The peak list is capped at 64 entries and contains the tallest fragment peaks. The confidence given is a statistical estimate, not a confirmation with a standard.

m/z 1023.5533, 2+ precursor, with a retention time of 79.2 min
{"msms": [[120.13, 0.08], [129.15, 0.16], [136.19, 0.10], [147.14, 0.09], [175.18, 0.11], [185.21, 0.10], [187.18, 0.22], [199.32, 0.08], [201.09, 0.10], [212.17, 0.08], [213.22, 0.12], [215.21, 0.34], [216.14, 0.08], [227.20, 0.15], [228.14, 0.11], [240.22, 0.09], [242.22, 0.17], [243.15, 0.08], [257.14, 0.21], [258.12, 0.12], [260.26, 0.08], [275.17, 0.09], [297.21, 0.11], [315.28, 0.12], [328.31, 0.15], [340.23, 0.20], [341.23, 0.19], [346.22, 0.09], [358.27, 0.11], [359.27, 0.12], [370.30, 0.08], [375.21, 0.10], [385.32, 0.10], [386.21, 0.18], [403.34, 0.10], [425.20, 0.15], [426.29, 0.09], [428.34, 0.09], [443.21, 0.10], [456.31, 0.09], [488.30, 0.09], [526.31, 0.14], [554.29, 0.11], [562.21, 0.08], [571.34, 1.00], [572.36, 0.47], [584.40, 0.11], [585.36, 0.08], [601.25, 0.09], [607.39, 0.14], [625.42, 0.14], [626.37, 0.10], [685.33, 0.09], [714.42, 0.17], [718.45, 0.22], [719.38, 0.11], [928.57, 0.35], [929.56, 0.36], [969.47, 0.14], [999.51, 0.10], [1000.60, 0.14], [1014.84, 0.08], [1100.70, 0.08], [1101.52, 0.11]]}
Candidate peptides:
1) TIIQQTFNTAPLFPAQQK (99%)
Residues whose order the peaks leave open: T1-I2, F7-T9, P11-L12, P14-A15
Assignments:
y1	147.14
y2	275.17
y3	403.34
y5	571.34
y6	718.45
y8	928.57
y9	999.51
b2	215.21
b3	328.31
b4	456.31
b5	584.40
b6	685.33
y1-H2O	129.15
y2-H2O	257.14
y3-H2O	385.32
y3-NH3	386.21
b8-NH3	929.56
b10-NH3	1101.52
a2	187.18
a4	428.34
parent-H2O++	1014.84
immonium F	120.13
y5 iso1	572.36
y6 iso1	719.38

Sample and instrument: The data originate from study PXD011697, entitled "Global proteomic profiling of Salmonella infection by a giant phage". Sample origin: Salmonella phage SPN3US. Recorded for this sample: material: cells; medium: M9CA medium with glucose. Protease used: trypsin. Recorded on Orbitrap Fusion Lumos. Expect fragment mass errors of up to 0.5 m/z.